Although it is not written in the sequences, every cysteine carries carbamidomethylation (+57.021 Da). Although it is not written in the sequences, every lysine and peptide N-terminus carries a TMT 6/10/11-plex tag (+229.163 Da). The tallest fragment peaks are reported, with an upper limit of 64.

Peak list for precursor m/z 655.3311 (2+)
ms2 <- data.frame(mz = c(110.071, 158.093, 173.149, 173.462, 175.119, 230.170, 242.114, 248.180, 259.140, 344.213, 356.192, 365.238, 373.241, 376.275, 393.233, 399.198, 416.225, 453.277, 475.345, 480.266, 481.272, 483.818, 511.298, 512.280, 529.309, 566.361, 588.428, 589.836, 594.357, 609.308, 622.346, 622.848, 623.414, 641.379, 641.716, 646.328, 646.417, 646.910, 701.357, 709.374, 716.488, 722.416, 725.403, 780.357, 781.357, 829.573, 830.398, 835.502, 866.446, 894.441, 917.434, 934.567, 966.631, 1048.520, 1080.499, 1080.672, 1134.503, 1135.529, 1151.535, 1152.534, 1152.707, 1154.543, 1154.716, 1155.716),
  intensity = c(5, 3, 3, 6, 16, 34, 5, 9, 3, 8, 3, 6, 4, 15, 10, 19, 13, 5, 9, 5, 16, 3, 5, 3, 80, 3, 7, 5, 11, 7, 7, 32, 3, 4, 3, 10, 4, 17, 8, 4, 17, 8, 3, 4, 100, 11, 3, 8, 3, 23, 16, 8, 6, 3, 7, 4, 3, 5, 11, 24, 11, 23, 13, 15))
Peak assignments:
175.119,y1 +R
416.225,y4 +PGS
529.309,y5 +L
701.357,y7 +GD
830.398,y8 +E
917.434,y9 +S
393.233,b1 +Y
480.266,b2 +S
609.308,b3 +E
781.357,b5 +GD
894.441,b6 +L
1048.520,b8 +PG
158.093,y1-NH3
399.198,y4-NH3
511.298,y5-H2O
512.280,y5-NH3
365.238,a1
866.446,a6
646.328,precursor-H2O 2+
242.114,PGS internal
230.170,whole tag
Assignment: YSEGDLPGSR, probability 99%
Mods: only the fixed ones | Chemical formula: C53[13C]4H89N14[15N]O20 | Precursor mass error: -2.8 ppm | Intensity explained: 50% | Neutral mass: 1308.648 Da | Residues whose order the peaks leave open: G4-D5, P7-G8
Probably mixed in: NHIQLVK/2 at m/z 655.42, with y1 376.275, y2 475.345, b2 481.272, y3 588.428, b3 594.357, y4 716.488, b4 722.416, y5 829.573, b5 835.502, b6 934.567, y6 966.631

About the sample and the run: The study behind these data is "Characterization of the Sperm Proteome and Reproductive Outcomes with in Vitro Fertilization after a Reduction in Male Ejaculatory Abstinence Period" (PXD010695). Biological source: Homo sapiens. Conditions of this sample: material: sperm from semen; clinical group: normal. The proteins underwent trypsin digestion. These are HCD spectra acquired on Orbitrap Fusion.